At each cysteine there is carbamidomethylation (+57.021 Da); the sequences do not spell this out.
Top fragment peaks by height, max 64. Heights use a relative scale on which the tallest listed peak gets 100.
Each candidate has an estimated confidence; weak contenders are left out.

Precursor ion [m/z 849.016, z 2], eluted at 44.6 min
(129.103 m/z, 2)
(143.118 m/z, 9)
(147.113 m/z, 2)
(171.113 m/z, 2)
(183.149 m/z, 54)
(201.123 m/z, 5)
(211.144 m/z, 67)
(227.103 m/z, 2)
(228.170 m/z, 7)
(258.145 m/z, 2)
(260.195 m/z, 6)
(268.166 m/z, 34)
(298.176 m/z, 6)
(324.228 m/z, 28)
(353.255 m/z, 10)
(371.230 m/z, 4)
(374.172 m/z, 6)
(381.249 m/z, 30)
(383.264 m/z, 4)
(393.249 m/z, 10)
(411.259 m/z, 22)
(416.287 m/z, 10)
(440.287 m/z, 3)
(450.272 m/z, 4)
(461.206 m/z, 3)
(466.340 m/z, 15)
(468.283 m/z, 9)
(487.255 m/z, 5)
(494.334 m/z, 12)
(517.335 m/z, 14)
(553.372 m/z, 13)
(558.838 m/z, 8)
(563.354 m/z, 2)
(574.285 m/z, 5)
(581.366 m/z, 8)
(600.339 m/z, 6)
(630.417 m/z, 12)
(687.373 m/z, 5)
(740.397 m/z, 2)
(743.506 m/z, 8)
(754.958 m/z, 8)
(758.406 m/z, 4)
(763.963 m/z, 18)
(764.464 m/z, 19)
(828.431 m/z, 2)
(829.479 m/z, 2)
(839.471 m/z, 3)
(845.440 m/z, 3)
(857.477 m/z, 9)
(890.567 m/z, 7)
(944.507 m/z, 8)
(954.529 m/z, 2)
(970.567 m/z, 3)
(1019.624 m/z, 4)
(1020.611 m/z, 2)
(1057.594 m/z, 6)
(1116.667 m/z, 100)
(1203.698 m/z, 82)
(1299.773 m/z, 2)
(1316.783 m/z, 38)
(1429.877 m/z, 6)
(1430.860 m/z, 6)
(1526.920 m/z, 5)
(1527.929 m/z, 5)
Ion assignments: 147.11 y1 | 260.20 y2 | 416.29 y4 | 517.34 y5 | 630.42 y6 | 743.51 y7 | 890.57 y8 | 1116.67 y10 | 558.84 y10(2+) | 1203.70 y11 | 1316.78 y12 | 1429.88 y13 | 1526.92 y14 | 763.96 y14(2+) | 171.11 b2 | 268.17 b3 | 381.25 b4 | 494.33 b5 | 581.37 b6 | 954.53 b9 | 129.10 y1-H2O | 754.96 y14-H2O(2+) | 563.35 b6-H2O | 143.12 a2 | 353.26 a4 | 466.34 a5 | 553.37 a6 | 183.15 int. LP-CO | 201.12 int. LS | 211.14 int. LP | 227.10 int. PE | 258.15 int. TGV | 298.18 int. LSP | 324.23 int. LPL | 371.23 int. LTGV | 374.17 int. PEF | 411.26 int. PLLS | 461.21 int. SPEF | 487.26 int. PEFL | 600.34 int. PEFLL | 764.46 y14(2+) M+1 | 1527.93 y14 M+1
Best candidate: GLPLLSPEFLLTGVLK
Assignment confidence: secure
Alternatives: none
Share of listed intensity explained: 87%
Cleavages seen: 12 of 15
Protein: Mediator of DNA damage checkpoint protein 1 (MDC1, Q14676)
Taxon: Homo sapiens
Precursor neutral mass: 1696.017 Da
Residues the ladder does not order: G1-L2, P7-E8, G13-V14

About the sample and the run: Sample organism: Homo sapiens. Sample details: run type: fraction series; strain: Hep3B; material: cells; health: hepatocellular carcinoma; method: Q Exactive, data-dependent LC-MS/MS; fraction: fraction 22. For these spectra the fragmentation method was HCD.